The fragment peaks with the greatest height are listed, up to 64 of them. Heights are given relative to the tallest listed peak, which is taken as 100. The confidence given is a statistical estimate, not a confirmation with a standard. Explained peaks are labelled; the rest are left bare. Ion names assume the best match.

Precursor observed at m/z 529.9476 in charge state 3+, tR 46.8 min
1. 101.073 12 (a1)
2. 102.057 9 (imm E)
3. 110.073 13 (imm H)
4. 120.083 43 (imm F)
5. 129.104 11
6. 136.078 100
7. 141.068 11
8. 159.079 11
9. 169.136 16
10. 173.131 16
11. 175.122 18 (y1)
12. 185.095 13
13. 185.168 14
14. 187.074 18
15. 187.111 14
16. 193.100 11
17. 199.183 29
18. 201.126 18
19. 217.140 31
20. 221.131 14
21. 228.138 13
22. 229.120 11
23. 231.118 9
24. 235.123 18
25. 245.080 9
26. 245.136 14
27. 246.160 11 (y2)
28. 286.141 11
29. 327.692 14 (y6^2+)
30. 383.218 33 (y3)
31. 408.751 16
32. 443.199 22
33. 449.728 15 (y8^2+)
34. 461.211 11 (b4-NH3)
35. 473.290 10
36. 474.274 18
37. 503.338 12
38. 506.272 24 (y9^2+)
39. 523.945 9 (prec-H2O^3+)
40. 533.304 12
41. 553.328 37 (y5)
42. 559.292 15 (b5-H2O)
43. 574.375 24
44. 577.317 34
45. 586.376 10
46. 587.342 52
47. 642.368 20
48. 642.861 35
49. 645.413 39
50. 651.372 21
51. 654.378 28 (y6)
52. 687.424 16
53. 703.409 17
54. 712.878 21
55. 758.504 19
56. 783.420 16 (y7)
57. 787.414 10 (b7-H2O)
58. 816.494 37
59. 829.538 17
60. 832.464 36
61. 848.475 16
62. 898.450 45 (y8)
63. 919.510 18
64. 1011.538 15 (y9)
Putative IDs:
#1 QTFTVIDETGIHAR (90%)
#2 YGDVPHAGFGLGLER (5%)
More than one peptide fits the precursor and some of the fragments.
Formula: C69H110N20O23
Calculated mass: 1586.8053 Da
Mass error: +9.9 ppm
Cleavages seen: 8 of 13
Order taken from the database: Q1-V5, G10-I11

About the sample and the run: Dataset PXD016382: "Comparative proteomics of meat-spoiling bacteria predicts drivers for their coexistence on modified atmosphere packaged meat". Experimental condition: material: bacterial cells; medium: meat simulation medium; time: exponential growth phase. Digestion was done with trypsin. Spectra were acquired by HCD fragmentation; the instrument was Q Exactive HF-X.